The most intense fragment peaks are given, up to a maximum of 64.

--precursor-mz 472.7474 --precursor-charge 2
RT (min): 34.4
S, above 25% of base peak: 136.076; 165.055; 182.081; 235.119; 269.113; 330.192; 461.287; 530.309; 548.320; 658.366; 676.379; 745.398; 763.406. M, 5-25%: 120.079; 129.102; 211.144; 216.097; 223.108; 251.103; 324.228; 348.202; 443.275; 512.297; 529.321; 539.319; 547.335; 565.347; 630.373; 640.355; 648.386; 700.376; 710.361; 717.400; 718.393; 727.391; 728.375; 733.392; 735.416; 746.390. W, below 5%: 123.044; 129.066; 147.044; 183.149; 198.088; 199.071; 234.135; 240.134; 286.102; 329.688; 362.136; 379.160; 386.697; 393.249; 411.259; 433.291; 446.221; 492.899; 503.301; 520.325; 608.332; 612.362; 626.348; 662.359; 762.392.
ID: HPLLSQSY
Est. probability: 99%
Chemical formula: C43H65N11O13
Calculated monoisotopic mass: 943.4763 Da
Cleavages seen: 6 of 7
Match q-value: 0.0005
Source protein: KAT8 regulatory NSL complex subunit 1 (KANSL1, Q7Z3B3)
Position in protein: 111-118
Protein's organism: Homo sapiens
Peaks accounted for: immonium Y (136.08), y1 (182.08), int. PL-CO (183.15), int. SQ-H2O (198.09), int. PL (211.14), int. SQ (216.10), b2 (235.12), y2-H2O (251.10), y2 (269.11), int. PLL (324.23), b6-H2O(2+) (329.69), b3-H2O (330.19), b3 (348.20), y3-H2O (379.16), int. PLLS (411.26), a4 (433.29), b4-H2O (443.28), b4 (461.29), a5 (520.33), b5-H2O (530.31), int. PLLSQ (539.32), b5 (548.32), int. PLLSQS (626.35), a6 (648.39), b6-H2O (658.37), b6 (676.38), a7 (735.42), b7-H2O (745.40), b7-NH3 (746.39), b7 (763.41)

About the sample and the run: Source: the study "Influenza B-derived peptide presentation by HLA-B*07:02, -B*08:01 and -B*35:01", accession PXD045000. The sample was obtained from Homo sapiens. Experimental condition: strain: C1R.B*35:01; material: B-lymphoblastoid cells; genotype: transfected with HLA-B*35:01; treatment: uninfected; extract: HLA class I peptides immunopurified with W6/32 antibody; fraction: pool 4. The peptides were not produced by a protease digestion step. Instrument: Q Exactive.